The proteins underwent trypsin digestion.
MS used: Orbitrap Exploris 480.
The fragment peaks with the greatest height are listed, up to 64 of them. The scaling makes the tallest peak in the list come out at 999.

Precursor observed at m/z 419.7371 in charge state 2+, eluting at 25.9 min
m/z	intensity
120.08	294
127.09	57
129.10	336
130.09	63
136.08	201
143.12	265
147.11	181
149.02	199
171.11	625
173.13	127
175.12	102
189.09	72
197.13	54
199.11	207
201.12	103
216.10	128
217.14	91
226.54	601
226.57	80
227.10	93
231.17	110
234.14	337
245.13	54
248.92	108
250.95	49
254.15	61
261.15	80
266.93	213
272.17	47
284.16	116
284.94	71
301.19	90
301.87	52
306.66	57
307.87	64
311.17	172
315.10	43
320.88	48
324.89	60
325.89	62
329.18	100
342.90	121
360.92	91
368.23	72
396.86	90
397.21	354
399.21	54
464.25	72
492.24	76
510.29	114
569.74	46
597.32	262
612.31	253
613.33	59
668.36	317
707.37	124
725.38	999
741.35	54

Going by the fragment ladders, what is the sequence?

For the precursor at m/z 419.7371 in charge state 2+, the neutral mass is 837.460 Da.

y ions in order from the C-terminus, measured from water plus a proton (19.018):
y1 147.11: +128.09 = K
y2 234.14: +87.03 = S
y3 397.21: +163.07 = Y
y4 510.29: +113.08 = L/I
y5 597.32: +87.03 = S
y6 668.36: +71.04 = A
y7 725.38: +57.02 = G
Whole peptide (MH+) minus the last y ion: 113.09 = L/I

b series read N-terminus first; origin at a proton (1.007):
b2 171.11: +170.10 = a gap that may be A + V, or G + L/I (this step gives no order)
b4 329.18: +158.07 = a gap that may be A + S, or G + T (this step gives no order)

Assigned peptide LGASLYSK, theoretical mass 837.460 Da. The steps do not tell L from I, so the letters chosen there are not shown by the ladders.

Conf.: firm
Fragment annotation: 147.11 = y1; 234.14 = y2; 397.21 = y3; 510.29 = y4; 597.32 = y5; 668.36 = y6; 725.38 = y7; 171.11 = b2; 329.18 = b4; 129.10 = y1-H2O; 130.09 = y1-NH3; 707.37 = y7-H2O; 311.17 = b4-H2O; 143.12 = a2; 301.19 = a4; 173.13 = int(SL-CO); 201.12 = int(SL); 216.10 = int(GAS); 136.08 = immonium Y